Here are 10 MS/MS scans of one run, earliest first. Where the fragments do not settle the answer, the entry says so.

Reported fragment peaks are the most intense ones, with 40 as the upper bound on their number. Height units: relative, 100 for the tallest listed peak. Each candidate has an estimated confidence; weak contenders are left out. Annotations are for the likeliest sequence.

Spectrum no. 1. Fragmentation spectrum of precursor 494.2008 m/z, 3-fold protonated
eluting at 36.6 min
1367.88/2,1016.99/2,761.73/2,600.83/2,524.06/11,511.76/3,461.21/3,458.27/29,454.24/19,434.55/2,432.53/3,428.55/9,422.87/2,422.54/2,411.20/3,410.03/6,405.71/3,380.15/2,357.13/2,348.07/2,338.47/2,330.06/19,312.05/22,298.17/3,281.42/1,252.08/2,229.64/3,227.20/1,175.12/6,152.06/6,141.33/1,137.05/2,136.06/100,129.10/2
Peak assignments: y1 = 175.12, y4²⁺ = 229.64, y5²⁺ = 298.17, y8²⁺ = 405.71, y9²⁺ = 454.24, y4 = 458.27, y10²⁺ = 511.76
Shortlist:
1. SGS[Phospho]M[Oxidation]DPSGAHPSVR, tentative, 50%
2. S[Phospho]GSM[Oxidation]DPSGAHPSVR, tentative, 40%
The fragments leave the site open.
Taxon: Homo sapiens

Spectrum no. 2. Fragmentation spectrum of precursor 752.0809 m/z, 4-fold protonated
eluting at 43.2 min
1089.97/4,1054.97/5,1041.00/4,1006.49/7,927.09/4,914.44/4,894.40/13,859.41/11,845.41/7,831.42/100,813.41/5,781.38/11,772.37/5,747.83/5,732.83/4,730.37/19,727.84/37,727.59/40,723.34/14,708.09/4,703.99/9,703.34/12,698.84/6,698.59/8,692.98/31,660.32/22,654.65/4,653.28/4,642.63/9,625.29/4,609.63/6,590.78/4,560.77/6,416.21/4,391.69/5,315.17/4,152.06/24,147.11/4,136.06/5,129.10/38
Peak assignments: y1-H2O = 129.10, y1 = 147.11, b3 = 315.17, b4 = 416.21, b11-H3PO4²⁺ = 560.77, b12²⁺ = 653.28, precursor-H3PO4⁴⁺ = 727.59, precursor-H3PO4⁴⁺+i = 727.84, b7 = 730.37, precursor-NH3⁴⁺ = 747.83, y9-H2O = 813.41, y9 = 831.42, y17-H3PO4²⁺ = 845.41, y17²⁺ = 894.40, y10-H3PO4 = 914.44, y20²⁺ = 1054.97
Shortlist:
1. KADTEGKS[Phospho]PSHSSSNRPFT[Phospho]PPTSTGGSK, fair, 65%
2. KADTEGKS[Phospho]PSHSSS[Phospho]NRPFTPPTSTGGSK, speculative, 10%
3. KADTEGKS[Phospho]PSHSS[Phospho]SNRPFTPPTSTGGSK, speculative, 5%
The fragments leave the site open.

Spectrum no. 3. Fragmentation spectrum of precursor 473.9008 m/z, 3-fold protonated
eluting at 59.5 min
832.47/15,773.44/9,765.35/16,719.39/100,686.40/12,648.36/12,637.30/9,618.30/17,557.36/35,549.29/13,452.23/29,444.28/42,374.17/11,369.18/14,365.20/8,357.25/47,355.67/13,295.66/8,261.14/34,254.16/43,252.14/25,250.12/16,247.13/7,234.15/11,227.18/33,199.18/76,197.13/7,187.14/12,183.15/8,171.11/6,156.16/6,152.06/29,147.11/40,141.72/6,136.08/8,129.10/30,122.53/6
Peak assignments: y1-H2O = 129.10, y1 = 147.11, b2 = 254.16, y3 = 357.25, b3-H2O = 365.20, y4 = 444.28, b4-H3PO4 = 452.23, b5-H3PO4 = 549.29, y5 = 557.36, b11²⁺ = 637.30, y6 = 686.40, b7-H3PO4 = 765.35, y7 = 773.44
Shortlist:
1. RPES[Phospho]PSEISPIK, firm, 98%
PTMs: phosphorylation on S4
Formula: C58H99N16O23P
Calculated monoisotopic mass: 1418.6807 Da
Matched intensity: 41%
Bonds covered: 7 of 11
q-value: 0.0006
Taxon: Homo sapiens

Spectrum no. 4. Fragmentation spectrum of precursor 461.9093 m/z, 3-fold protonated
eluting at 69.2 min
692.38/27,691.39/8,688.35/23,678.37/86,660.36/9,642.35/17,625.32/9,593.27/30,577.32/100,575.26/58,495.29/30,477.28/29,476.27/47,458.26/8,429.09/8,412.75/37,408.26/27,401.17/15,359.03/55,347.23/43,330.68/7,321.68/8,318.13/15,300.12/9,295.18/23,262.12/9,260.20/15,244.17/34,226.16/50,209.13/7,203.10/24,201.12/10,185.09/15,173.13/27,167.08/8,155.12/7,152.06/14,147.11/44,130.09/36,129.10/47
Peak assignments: y1-H2O = 129.10, y1-NH3 = 130.09, y1 = 147.11, int IS-CO = 173.13, int TT-H2O = 185.09, int IS = 201.12, int TT = 203.10, b2-NH3 = 209.13, b2 = 226.16, y2 = 260.20, b3-H3PO4 = 295.18, int TES-H2O = 300.12, int TES = 318.13, y6-H2O²⁺ = 330.68, y3 = 347.23, b4-H3PO4 = 408.26, y4-H2O = 458.26, y4 = 476.27, b5-H3PO4 = 495.29, b5-H2O = 575.26, y5 = 577.32, b5 = 593.27, y6-H2O = 660.36, y6 = 678.37, b6-H2O = 688.35
Shortlist:
1. KPS[Phospho]ISITTESLK, firm, 98%
PTMs: phosphorylation on S3
Formula: C57H103N14O23P
Calculated monoisotopic mass: 1382.7058 Da
Matched intensity: 73%
Bonds covered: 8 of 11
Taxon: Homo sapiens

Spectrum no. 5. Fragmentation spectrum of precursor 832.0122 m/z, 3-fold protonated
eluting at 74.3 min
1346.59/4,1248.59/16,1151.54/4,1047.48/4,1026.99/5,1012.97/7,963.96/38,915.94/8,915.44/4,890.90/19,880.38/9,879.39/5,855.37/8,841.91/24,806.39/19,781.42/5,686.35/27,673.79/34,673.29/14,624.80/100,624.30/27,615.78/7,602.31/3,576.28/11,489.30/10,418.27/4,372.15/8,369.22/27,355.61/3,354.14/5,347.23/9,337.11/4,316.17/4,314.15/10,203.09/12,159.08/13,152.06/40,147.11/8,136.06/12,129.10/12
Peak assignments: y1-H2O = 129.10, y1 = 147.11, b2 = 159.08, y3 = 347.23, b5-H3PO4 = 372.15, y4 = 418.27, y5 = 489.30, y11²⁺ = 602.31, y13²⁺ = 686.35, y16-H3PO4²⁺ = 806.39, y17-H3PO4²⁺ = 841.91, y16²⁺ = 855.37, y17²⁺ = 890.90, y18-H3PO4²⁺ = 915.44, y18-H3PO4²⁺+i = 915.94, y19-H3PO4²⁺ = 963.96, y19²⁺ = 1012.97
Shortlist:
1. TGSGS[Phospho]PFAGNS[Phospho]PAREGEQDAASLK, good, 85%
2. TGS[Phospho]GSPFAGNS[Phospho]PAREGEQDAASLK, speculative, 10%
The fragments leave the site open.
PTMs: phosphorylation on S5 and phosphorylation on S11
Formula: C96H154N30O44P2
Calculated monoisotopic mass: 2493.0210 Da
Matched intensity: 38%
Bonds covered: 10 of 23
Taxon: Homo sapiens

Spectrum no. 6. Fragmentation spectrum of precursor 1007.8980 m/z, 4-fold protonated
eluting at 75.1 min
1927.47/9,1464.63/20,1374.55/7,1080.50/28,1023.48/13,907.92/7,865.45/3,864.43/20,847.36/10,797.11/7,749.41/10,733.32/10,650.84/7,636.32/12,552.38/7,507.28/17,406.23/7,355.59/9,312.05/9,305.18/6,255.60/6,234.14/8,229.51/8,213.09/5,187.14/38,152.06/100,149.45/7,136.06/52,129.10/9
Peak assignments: y1-H2O = 129.10, a2 = 187.14, y2 = 234.14, y3 = 305.18, y4 = 406.23, y5 = 507.28, y6 = 636.32, y7 = 749.41, y8 = 864.43, b9 = 1023.48, y10 = 1080.50, y14-H3PO4 = 1464.63
Shortlist:
1. TINNQHSVES[Phospho]QDNDQPDYDSVAS[Phospho]DEDTDLETTASK, speculative, 35%
2. TINNQHSVESQDNDQPDYDS[Phospho]VAS[Phospho]DEDTDLETTASK, speculative, 20%
3. TINNQHSVESQDNDQPDY[Phospho]DSVAS[Phospho]DEDTDLETTASK, speculative, 20%
The fragments leave the site open.

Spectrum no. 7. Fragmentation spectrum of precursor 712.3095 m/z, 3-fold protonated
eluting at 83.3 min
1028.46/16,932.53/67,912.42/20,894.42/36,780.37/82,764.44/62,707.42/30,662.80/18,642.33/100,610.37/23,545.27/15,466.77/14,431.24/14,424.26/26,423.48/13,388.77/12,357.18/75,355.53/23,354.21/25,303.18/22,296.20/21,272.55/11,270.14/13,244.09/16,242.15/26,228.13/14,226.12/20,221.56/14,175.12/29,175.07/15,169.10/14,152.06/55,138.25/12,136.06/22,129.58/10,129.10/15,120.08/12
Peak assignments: b2 = 175.07, y1 = 175.12, b3-H3PO4 = 244.09, y2 = 303.18, b4-H3PO4 = 357.18, y3 = 431.24, y4 = 545.27, y5 = 642.33, y8-H3PO4 = 912.42
Shortlist:
1. SSS[Phospho]LIQLTSQNSS[Phospho]PNQQR, speculative, 25%
2. SSSLIQLTS[Phospho]QNSS[Phospho]PNQQR, speculative, 25%
3. SSSLIQLT[Phospho]SQNSS[Phospho]PNQQR, speculative, 15%
4. SSSLIQLTSQNS[Phospho]S[Phospho]PNQQR, speculative, 10%
The fragments leave the site open.

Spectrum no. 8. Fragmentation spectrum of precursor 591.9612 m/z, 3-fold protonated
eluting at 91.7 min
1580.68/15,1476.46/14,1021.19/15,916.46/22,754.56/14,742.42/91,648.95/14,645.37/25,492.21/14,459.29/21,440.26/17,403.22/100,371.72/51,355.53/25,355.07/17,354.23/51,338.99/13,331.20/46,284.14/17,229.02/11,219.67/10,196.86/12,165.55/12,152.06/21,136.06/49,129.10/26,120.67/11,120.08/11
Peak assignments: y1-H2O = 129.10, y3 = 331.20, y6²⁺ = 371.72, b4-H3PO4 = 440.26, y4 = 459.29, y5 = 645.37, y6 = 742.42
Shortlist:
1. RTS[Phospho]IISLT[Phospho]PWKPSK, speculative, 30%
2. RTS[Phospho]IIS[Phospho]LTPWKPSK, speculative, 25%
3. RT[Phospho]SIISLT[Phospho]PWKPSK, speculative, 15%
4. RT[Phospho]SIIS[Phospho]LTPWKPSK, speculative, 15%
The fragments leave the site open.
Taxon: Homo sapiens

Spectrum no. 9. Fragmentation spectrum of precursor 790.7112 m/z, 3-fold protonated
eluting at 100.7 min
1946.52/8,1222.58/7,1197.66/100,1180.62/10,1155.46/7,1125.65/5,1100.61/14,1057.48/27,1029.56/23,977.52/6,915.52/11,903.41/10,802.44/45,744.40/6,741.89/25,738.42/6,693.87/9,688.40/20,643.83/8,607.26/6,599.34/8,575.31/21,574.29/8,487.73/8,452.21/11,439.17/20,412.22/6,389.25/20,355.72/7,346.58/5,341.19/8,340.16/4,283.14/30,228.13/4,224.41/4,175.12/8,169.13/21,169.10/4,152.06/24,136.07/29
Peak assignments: y1 = 175.12, int IN = 228.13, int PAN = 283.14, b3-H3PO4 = 341.19, y3 = 389.25, b3 = 439.17, b8-H3PO4²⁺ = 452.21, b9-H3PO4²⁺ = 487.73, y5 = 575.31, y11²⁺ = 599.34, b5 = 607.26, y6 = 688.40, y7 = 802.44, b8-H3PO4 = 903.41, y9 = 1029.56, y10 = 1100.61, b10-H2O = 1155.46, y11 = 1197.66
Shortlist:
1. TRT[Phospho]PAS[Phospho]INATPANINLADLTR, fair, 80%
2. T[Phospho]RTPAS[Phospho]INATPANINLADLTR, speculative, 20%
The fragments leave the site open.
Taxon: Homo sapiens

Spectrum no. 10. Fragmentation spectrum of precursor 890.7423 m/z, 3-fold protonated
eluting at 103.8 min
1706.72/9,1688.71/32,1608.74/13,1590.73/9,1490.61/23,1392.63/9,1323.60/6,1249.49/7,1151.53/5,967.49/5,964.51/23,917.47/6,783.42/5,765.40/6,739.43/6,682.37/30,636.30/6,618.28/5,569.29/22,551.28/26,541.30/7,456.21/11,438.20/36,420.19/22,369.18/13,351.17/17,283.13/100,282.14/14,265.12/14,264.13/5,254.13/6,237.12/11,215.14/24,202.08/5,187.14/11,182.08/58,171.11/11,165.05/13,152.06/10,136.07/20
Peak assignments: int GL = 171.11, y1 = 182.08, int LT-CO = 187.14, b2 = 202.08, int LT = 215.14, int PPS-H2O = 264.13, y2-H2O = 265.12, int PPS = 282.14, y2 = 283.13, int PPSS = 369.18, int PPSSS = 456.21, int PPSSSI = 569.29, y9 = 964.51, b12-H3PO4 = 1151.53, b14-H3PO4 = 1323.60, b15-H2O = 1490.61, b17-H3PO4 = 1608.74, b17-H2O = 1688.71, b17 = 1706.72
Shortlist:
1. SNS[Phospho]SGNLHMAGLTASPTPPSSSIITY, speculative, 25%
2. SNSS[Phospho]GNLHMAGLTASPTPPSSSIITY, speculative, 25%
3. SNSSGNLHMAGLTAS[Phospho]PTPPSSSIITY, speculative, 5%
The fragments leave the site open.

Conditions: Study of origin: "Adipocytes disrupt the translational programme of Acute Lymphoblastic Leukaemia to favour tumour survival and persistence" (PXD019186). The biological material was derived from Homo sapiens. The study asks how bone marrow adipocytes change the signalling of acute lymphoblastic leukaemia cells. Nalm-6 cells were co-cultured with 3T3-L1 adipocytes or pre-adipocytes for 24 or 72 h, then profiled by label-free phosphoproteomics. There were two biological replicates per condition, each injected twice. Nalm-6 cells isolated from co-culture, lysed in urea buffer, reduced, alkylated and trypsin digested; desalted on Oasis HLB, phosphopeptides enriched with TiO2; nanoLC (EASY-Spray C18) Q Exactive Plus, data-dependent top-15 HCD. The sample: strain: Nalm-6; material: leukaemia cells isolated from co-culture; health: acute lymphoblastic leukaemia; medium: RPMI 1640 with 10% FBS; extract: phosphopeptides (TiO2 enrichment). Enzyme: trypsin.